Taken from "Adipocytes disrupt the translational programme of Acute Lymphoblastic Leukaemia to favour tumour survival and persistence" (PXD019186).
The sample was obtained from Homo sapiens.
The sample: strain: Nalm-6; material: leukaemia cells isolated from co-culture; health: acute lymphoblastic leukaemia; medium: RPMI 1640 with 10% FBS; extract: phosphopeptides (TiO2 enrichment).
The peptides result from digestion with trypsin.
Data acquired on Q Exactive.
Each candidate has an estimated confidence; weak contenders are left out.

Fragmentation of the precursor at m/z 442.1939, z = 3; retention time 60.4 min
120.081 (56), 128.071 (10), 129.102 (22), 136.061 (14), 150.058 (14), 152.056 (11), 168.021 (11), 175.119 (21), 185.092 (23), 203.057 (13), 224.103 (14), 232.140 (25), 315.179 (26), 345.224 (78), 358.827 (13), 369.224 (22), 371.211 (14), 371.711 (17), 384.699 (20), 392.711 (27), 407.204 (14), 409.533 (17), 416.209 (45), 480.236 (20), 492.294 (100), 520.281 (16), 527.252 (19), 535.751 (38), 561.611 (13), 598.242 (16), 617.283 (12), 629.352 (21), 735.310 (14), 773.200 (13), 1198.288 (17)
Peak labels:
175.119  y1
232.140  y2
345.224  y3
492.294  y4
629.352  y5
315.179  y5++
416.209  y7++
480.236  y9++
407.204  y7-H2O++
598.242  b7-H3PO4
735.310  b8-H3PO4
409.533  parent-H3PO4+++
120.081  F immonium
Top hit: S(+79.97)PTGASDHFLGR (likely, 65%); alternatively SPT(+79.97)GASDHFLGR (unlikely, 30%)
The fragments leave the site open.
Protein match: BAH and coiled-coil domain-containing protein 1 (BAHCC1, Q9P281); Residues: 2110-2121; Species: Homo sapiens